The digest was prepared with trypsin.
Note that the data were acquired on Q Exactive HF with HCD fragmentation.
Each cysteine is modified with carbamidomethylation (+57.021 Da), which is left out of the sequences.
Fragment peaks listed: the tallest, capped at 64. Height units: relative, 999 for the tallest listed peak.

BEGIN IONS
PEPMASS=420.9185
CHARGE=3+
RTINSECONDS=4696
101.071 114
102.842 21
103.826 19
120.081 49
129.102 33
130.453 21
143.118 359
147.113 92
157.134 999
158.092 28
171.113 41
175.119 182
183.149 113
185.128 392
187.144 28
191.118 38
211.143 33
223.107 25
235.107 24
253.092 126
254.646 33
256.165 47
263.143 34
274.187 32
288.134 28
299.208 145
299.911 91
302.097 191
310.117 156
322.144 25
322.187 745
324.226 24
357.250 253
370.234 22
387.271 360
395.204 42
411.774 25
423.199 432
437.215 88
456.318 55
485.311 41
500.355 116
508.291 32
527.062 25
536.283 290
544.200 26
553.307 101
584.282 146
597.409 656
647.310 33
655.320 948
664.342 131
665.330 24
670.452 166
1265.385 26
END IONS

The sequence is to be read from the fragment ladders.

Neutral precursor mass: 1259.734 Da, from m/z 420.9185 at charge 3+.

y series read C-terminus first; origin at water plus a proton (19.018):
y1 175.119: +156.101 = R
y2 274.187: +99.068 = V
y3 387.271: +113.084 = L/I
y4 500.355: +113.084 = L/I
y5 597.409: +97.054 = P
The gap from the last y ion to the whole peptide (MH+) is 663.33, which corresponds to an unassigned stretch

b series read N-terminus first; origin at a proton (1.007):
b2 253.092: +252.085 = a gap (could be D + H, in either order)
b3 310.117: +57.025 = G
b4 423.199: +113.082 = L/I
b5 536.283: +113.084 = L/I
b6 664.342: +128.059 = Q

That gives (252.085 Da)GLLQPLLVR; these steps do not settle the rest. Read L as L or I.

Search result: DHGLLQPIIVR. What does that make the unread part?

252.085: DH, 252.086 by calculation
The peptide's calculated mass is 1259.735 Da.

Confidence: 99%
Ion assignments:
101.07  imm Q
158.09  y1-NH3
175.12  y1
253.09  b2
274.19  y2
299.21  y5++
310.12  b3
324.23  int(PII)
387.27  y3
395.20  a4
423.20  b4
500.36  y4
508.29  a5
536.28  b5
597.41  y5
647.31  b6-NH3
664.34  b6